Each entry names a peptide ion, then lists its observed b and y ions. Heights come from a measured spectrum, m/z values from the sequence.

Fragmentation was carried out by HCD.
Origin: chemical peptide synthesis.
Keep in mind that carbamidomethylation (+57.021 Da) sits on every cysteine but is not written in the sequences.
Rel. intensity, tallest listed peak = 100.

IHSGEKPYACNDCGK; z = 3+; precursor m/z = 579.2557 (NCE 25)
147.113|0.9 = y1,204.134|1.0 = y2,251.150|29.4 = b2,338.182|3.6 = b3,364.165|5.9 = y3
375.201|0.8 = b7++,456.732|1.5 = b8++,479.192|0.4 = y4,492.251|1.7 = b9++,524.246|0.9 = b5
542.713|6.0 = y9++,572.266|1.0 = b10++,593.235|1.4 = y5,606.760|2.3 = y10++,652.341|1.7 = b6
671.282|1.0 = y11++,686.801|3.8 = b12++,699.792|9.4 = y12++,743.308|100.0 = y13++,753.265|2.6 = y6
766.816|0.3 = b13++,795.327|1.0 = b14++,811.838|3.5 = y14++,824.303|4.0 = y7,987.366|1.2 = y8
1084.419|7.2 = y9

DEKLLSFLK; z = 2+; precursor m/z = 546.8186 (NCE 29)
147.113|47.0 = y1,245.077|18.0 = b2,260.197|27.5 = y2,373.172|12.9 = b3,407.265|10.0 = y3
424.784|83.9 = y7++,486.256|31.2 = b4,489.305|100.0 = y8++,494.297|47.2 = y4,599.340|13.9 = b5
607.381|62.0 = y5,686.372|4.8 = b6,720.465|78.0 = y6,833.440|12.6 = b7,848.560|27.0 = y7
946.524|9.1 = b8

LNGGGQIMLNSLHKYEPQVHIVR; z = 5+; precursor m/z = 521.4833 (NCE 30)
175.119|7.5 = y1,228.134|16.3 = b2,262.669|8.5 = y4++,342.177|5.5 = b4,387.271|8.5 = y3
399.199|5.7 = b5,424.759|32.7 = y7++,469.261|8.1 = y11+++,488.598|6.8 = b14+++,506.956|5.7 = y12+++
524.330|17.7 = y4,527.257|22.5 = b6,535.967|10.3 = y13+++,573.981|51.5 = y14+++,611.676|100.0 = y15+++
623.399|11.1 = y5,634.859|15.3 = y10++,640.341|15.1 = b7,655.356|75.2 = y16+++,693.051|22.2 = y17+++
703.389|22.2 = y11++,803.447|6.4 = y13++,848.510|17.0 = y7,860.468|11.1 = y14++,917.010|9.3 = y15++
1140.616|9.3 = y9

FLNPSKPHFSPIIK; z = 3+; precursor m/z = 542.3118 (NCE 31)
147.113|24.2 = y1,187.144|1.8 = y3++,260.197|13.8 = y2,261.160|40.1 = b2,375.203|12.0 = b3
421.250|2.3 = y7++,469.777|10.3 = y8++,470.334|8.4 = y4,533.824|11.7 = y9++,557.366|7.5 = y5
577.340|10.1 = y10++,578.301|1.6 = b10++,625.866|100.0 = y11++,682.888|73.2 = y12++,704.434|7.7 = y6
739.430|13.8 = y13++,841.493|5.0 = y7,938.546|59.4 = y8,1066.641|4.4 = y9,1153.673|1.5 = y10
1250.726|2.0 = y11

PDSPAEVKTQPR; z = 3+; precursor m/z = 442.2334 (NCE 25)
175.119|0.8 = y1,213.087|20.7 = b2,251.143|1.7 = y4++,272.172|6.3 = y2,300.119|10.3 = b3
315.190|9.4 = y5++,364.724|32.2 = y6++,397.172|0.6 = b4,400.230|6.0 = y3,412.711|0.2 = b8++
429.246|2.6 = y7++,463.235|1.0 = b9++,464.764|4.7 = y8++,468.209|5.5 = b5,501.278|44.7 = y4
513.291|47.9 = y9++,527.264|0.4 = b10++,556.807|80.9 = y10++,597.251|20.5 = b6,614.320|100.0 = y11++
629.373|19.9 = y5,696.320|5.8 = b7,728.441|7.5 = y6,824.415|0.6 = b8,857.484|3.9 = y7
928.521|1.9 = y8,1025.574|0.7 = y9

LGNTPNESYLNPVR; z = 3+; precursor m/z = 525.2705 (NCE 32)
171.113|3.4 = b2,175.119|16.8 = y1,186.124|13.2 = y3++,243.145|3.5 = y4++,274.187|4.3 = y2
285.156|2.2 = b3,299.687|2.0 = y5++,371.240|85.6 = y3,386.203|0.8 = b4,483.256|1.3 = b5
485.283|100.0 = y4,594.804|1.6 = y10++,597.299|0.9 = b6,598.367|61.3 = y5,730.860|0.8 = y13++
761.430|23.4 = y6,813.374|0.7 = b8,848.462|11.9 = y7,977.505|2.4 = y8,1091.548|1.5 = y9
1188.601|0.7 = y10

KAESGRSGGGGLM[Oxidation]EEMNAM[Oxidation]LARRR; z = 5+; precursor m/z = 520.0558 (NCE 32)
175.119|32.1 = y1,200.139|2.3 = b2,315.172|4.0 = b6++,329.182|3.2 = b3,336.225|1.1 = y5++
378.871|1.6 = y9+++,387.199|6.4 = b8++,402.196|1.9 = b13+++,415.709|1.2 = b9++,416.214|3.2 = b4
444.220|5.2 = b10++,445.261|7.7 = y7++,472.731|57.7 = b11++,473.235|25.4 = b5,502.283|26.7 = y8++
529.273|100.0 = b12++,567.803|39.1 = y9++,602.791|19.5 = b13++,632.324|23.4 = y10++,667.312|13.1 = b14++
696.845|26.6 = y11++,716.369|2.4 = b7,731.833|4.1 = b15++,830.411|2.1 = b9,944.454|3.6 = b11

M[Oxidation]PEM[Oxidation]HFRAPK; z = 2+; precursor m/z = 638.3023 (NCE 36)
147.113|54.3 = y1,244.166|63.4 = y2,245.095|19.0 = b2,315.203|16.0 = y3,374.138|21.4 = b3
471.304|59.3 = y4,564.785|46.4 = y9++,618.372|100.0 = y5,755.431|77.3 = y6,1031.509|15.3 = y8

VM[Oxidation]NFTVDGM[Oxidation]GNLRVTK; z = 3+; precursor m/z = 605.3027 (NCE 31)
147.113|90.1 = y1,247.111|77.1 = b2,248.160|25.7 = y2,347.229|6.9 = y3,361.154|34.6 = b3
394.243|9.9 = y7++,467.761|7.8 = y8++,496.271|50.3 = y9++,503.330|8.7 = y4,508.222|6.5 = b4
553.785|44.2 = y10++,603.319|42.0 = y11++,616.414|16.0 = y5,653.843|81.3 = y12++,727.377|46.5 = y13++
730.457|7.7 = y6,784.398|100.0 = y14++,787.478|42.3 = y7,857.916|13.3 = y15++,934.514|7.2 = y8
991.535|36.3 = y9,1106.562|35.7 = y10,1205.631|14.3 = y11,1306.678|11.7 = y12

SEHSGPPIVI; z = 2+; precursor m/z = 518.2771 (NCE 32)
132.102|30.8 = y1,231.170|38.0 = y2,298.127|24.3 = b6++,346.654|47.6 = b7++,354.141|6.9 = b3
403.196|4.5 = b8++,441.173|11.4 = b4,498.194|15.2 = b5,595.247|24.0 = b6,692.300|7.9 = b7
805.384|100.0 = b8,904.452|21.3 = b9

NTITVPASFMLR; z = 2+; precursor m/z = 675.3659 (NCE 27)
175.119|1.4 = y1,216.098|17.1 = b2,329.182|7.9 = b3,411.221|4.2 = y7++,430.230|7.5 = b4
460.755|1.4 = y8++,511.279|13.9 = y9++,529.298|2.4 = b5,653.344|0.7 = y5,724.381|1.4 = y6
821.434|100.0 = y7,920.502|13.1 = y8,1021.550|44.9 = y9,1134.634|12.0 = y10

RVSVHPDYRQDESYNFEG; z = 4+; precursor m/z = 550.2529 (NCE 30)
205.082|5.7 = y2,290.172|5.5 = b5++,352.150|1.3 = y3,396.212|4.0 = b7++,442.277|3.5 = b4
451.893|5.9 = b11+++,494.908|5.9 = b12+++,523.918|36.6 = b13+++,578.273|18.8 = b14+++,579.336|13.4 = b5
616.287|100.0 = b15+++,665.310|8.4 = b16+++,677.337|4.2 = b11++,741.858|4.4 = b12++,785.374|22.3 = b13++
791.416|5.4 = b7,866.906|29.1 = b14++,923.927|55.6 = b15++

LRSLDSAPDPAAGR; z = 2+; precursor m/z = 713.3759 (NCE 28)
175.119|3.3 = y1,270.192|1.5 = b2,471.267|100.0 = y5,585.336|18.2 = b5,597.809|0.8 = b12++
672.367|1.7 = b6,683.347|3.4 = y7,743.405|2.3 = b7,754.384|1.1 = y8,841.416|17.1 = y9
955.484|86.7 = b9,1069.527|1.2 = y11,1156.559|3.2 = y12,1194.611|1.4 = b12,1251.633|0.9 = b13